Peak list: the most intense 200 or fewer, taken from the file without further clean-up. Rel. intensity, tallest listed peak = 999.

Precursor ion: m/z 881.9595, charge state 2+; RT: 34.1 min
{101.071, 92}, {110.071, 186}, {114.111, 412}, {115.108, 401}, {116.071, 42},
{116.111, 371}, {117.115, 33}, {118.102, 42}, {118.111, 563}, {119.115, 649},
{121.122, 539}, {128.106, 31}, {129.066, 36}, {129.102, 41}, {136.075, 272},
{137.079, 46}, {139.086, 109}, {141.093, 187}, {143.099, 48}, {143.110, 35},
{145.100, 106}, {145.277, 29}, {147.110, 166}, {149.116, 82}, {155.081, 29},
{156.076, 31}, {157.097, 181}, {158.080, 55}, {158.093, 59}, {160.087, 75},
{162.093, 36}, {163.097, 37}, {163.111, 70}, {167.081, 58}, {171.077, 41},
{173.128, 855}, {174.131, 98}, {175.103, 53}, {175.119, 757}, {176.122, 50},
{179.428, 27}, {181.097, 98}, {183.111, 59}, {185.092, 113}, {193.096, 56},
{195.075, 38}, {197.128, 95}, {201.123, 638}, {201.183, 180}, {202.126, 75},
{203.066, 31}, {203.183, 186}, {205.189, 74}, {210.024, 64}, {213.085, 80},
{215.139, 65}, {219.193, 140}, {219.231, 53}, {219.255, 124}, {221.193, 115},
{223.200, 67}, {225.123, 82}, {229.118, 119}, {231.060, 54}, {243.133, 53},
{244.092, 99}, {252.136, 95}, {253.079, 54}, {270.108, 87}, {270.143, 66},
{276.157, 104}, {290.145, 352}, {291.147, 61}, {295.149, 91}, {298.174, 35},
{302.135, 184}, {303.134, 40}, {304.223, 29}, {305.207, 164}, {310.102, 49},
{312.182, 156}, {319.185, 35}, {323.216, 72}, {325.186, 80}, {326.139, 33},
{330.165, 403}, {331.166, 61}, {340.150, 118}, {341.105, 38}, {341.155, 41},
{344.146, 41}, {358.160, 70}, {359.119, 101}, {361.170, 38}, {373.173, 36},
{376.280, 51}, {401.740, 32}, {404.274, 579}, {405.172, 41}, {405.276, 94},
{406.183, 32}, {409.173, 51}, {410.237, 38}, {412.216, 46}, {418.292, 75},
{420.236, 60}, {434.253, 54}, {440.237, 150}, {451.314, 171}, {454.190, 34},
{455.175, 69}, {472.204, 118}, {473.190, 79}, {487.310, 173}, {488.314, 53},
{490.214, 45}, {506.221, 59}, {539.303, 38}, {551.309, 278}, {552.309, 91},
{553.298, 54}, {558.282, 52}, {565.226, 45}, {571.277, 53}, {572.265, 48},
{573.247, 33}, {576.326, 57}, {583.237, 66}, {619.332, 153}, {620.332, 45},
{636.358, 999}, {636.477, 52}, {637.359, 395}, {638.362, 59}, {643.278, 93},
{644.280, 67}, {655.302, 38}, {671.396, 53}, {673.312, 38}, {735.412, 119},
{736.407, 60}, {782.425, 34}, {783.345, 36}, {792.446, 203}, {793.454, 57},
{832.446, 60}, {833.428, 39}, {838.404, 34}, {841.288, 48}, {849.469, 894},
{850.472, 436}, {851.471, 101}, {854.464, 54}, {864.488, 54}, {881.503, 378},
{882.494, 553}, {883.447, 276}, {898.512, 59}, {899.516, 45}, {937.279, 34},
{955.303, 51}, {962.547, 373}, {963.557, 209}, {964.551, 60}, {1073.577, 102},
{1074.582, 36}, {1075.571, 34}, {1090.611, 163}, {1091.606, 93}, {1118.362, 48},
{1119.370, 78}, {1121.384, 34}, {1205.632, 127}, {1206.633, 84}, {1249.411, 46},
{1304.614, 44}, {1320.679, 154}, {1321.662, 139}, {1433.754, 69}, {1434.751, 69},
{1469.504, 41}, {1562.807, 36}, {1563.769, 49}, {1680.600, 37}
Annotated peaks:
- 175.119: y1
- 312.182: y2
- 440.237: y3
- 539.303: y4
- 636.358: y5
- 735.412: y6
- 792.446: y7
- 849.469: y8
- 962.547: y9
- 1090.611: y10
- 1205.632: y11
- 1320.679: y12
- 1433.754: y13
- 1562.807: y14
- 201.123: b2
- 330.165: b3
- 558.282: b5
- 673.312: b6
- 158.093: y1-NH3
- 295.149: y2-NH3
- 619.332: y5-NH3
- 832.446: y8-NH3
- 1073.577: y10-NH3
- 183.111: b2-H2O
- 655.302: b6-H2O
- 783.345: b7-H2O
- 173.128: a2
- 129.102: internal GV-CO
- 157.097: internal GV
- 197.128: internal VP
- 203.066: internal DD-CO
- 215.139: internal EL-CO
- 225.123: internal EL-H2O
- 229.118: internal VE
- 231.060: internal DD
- 243.133: internal EL
- 244.092: internal DQ
- 325.186: internal PVQ
- 340.150: internal ELD-H2O
- 344.146: internal LDD
- 358.160: internal ELD
- 359.119: internal DDQ
- 472.204: internal LDDQ
- 473.190: internal ELDD
- 101.071: immonium Q
- 110.071: immonium H
- 114.111: tag reporter
- 115.108: tag reporter
- 116.111: tag reporter
- 117.115: tag reporter
- 118.102: tag reporter
- 118.111: tag reporter
- 119.115: tag reporter
- 121.122: tag reporter
- 174.131: a2 isotope
- 176.122: y1 isotope
- 202.126: b2 isotope
- 331.166: b3 isotope
- 341.155: internal ELD-H2O isotope
- 620.332: y5-NH3 isotope
- 637.359: y5 isotope
- 638.362: y5 2nd isotope
- 793.454: y7 isotope
- 850.472: y8 isotope
- 851.471: y8 2nd isotope
- 963.557: y9 isotope
- 1074.582: y10-NH3 isotope
- 1091.606: y10 isotope
- 1206.633: y11 isotope
- 1434.751: y13 isotope
Proposed sequence: TVELDDQLGGVPVQHR
Estimated probability: 0.99
Precursor error: +2.0 ppm
Measured neutral mass: 1761.904 Da

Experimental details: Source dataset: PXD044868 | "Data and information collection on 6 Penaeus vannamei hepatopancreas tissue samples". Sample origin: Penaeus vannamei. Experimental condition: material: hepatopancreas; treatment: white spot syndrome virus infection; time: 12 h post infection. The protease used was trypsin. Spectra from Q Exactive HF.